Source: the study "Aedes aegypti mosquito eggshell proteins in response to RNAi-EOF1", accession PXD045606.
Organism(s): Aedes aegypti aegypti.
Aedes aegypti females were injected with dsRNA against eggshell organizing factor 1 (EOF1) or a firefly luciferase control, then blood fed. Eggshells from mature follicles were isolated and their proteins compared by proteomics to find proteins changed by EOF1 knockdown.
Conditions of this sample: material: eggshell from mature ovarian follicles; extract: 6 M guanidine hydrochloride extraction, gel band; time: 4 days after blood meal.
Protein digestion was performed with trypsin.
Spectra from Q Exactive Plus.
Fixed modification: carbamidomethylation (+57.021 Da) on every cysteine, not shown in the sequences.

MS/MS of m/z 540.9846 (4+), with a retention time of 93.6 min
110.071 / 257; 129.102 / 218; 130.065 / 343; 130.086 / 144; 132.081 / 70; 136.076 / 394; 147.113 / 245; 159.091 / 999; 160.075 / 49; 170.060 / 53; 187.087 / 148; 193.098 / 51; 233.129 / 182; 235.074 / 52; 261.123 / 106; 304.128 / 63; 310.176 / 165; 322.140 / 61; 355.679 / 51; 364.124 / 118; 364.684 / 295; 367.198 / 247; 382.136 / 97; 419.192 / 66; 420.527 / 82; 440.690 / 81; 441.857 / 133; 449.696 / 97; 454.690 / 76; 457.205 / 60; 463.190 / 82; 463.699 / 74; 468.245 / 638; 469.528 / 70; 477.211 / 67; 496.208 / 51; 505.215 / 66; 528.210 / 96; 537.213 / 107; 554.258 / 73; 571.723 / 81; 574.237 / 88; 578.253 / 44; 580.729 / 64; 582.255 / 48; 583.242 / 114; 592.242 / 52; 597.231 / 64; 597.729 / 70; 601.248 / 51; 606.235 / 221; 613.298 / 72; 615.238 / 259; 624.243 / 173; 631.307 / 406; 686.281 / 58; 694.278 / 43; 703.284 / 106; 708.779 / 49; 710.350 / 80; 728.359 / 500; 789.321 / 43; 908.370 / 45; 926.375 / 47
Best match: EDHLM[Oxidation]FHM[Oxidation]SSWPYTGYK
Estimated confidence: confident
Molecular formula: C98H133N23O29S2 | Precursor error: +0.6 ppm | Matched intensity: 73% | Bonds covered: 12 of 16 | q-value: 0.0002 | Neutral mass: 2159.909 Da | Order not fixed by the main ion series: E1-H3, L4-F6
Peak labels: 147.113 = y1, 310.176 = y2, 367.198 = y3, 468.245 = y4, 631.307 = y5, 728.359 = y6, 364.684 = y6^2+, 382.136 = b3, 789.321 = b6, 926.375 = b7, 463.699 = b7^2+, 537.213 = b8^2+, 580.729 = b9^2+, 624.243 = b10^2+, 129.102 = y1-H2O, 130.086 = y1-NH3, 613.298 = y5-H2O, 710.350 = y6-H2O, 355.679 = y6-H2O^2+, 364.124 = b3-H2O, 477.211 = b4-H2O, 578.253 = b5-CH4SO, 908.370 = b7-H2O, 454.690 = b7-H2O^2+, 528.210 = b8-H2O^2+, 571.723 = b9-H2O^2+, 615.238 = b10-H2O^2+, 233.129 = PY-CO internal, 235.074 = M[Oxidation]S internal, 261.123 = PY internal, 304.128 = YTG-H2O internal, 322.140 = YTG internal, 419.192 = PYTG internal, 582.255 = PYTGY internal, 110.071 = imm(H), 136.076 = imm(Y), 159.091 = imm(W)